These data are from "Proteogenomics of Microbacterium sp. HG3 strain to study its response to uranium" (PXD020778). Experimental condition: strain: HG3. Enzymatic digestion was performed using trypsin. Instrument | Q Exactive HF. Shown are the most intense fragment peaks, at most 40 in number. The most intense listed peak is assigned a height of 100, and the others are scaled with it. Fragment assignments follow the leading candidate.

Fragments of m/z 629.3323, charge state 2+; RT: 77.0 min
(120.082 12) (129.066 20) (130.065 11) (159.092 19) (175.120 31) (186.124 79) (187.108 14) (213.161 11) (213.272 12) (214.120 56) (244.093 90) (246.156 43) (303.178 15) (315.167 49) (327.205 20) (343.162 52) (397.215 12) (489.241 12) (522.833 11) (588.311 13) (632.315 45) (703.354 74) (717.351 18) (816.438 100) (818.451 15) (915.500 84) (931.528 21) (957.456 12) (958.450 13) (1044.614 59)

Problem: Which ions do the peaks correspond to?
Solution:
175.12 y1
246.16 y2
632.32 y5
703.35 y6
816.44 y7
915.50 y8
129.07 b2
244.09 b3
343.16 b4
315.17 a4
213.16 int. VI
159.09 immonium W

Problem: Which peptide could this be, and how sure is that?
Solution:
1. GADVVIAWAEAR 99%

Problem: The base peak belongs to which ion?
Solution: The ion observed at m/z 816.438 is y7. It represents the last 7 residues (IAWAEAR), charge 1+.

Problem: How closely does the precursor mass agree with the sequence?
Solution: The calculated value is m/z 629.3329, and the resulting error is -1.0 ppm.

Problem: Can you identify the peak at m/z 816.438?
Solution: The peak at m/z 816.438 is assigned to y7, which represents the last 7 residues (IAWAEAR), charge 1+.

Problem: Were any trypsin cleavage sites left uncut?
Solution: Zero missed sites.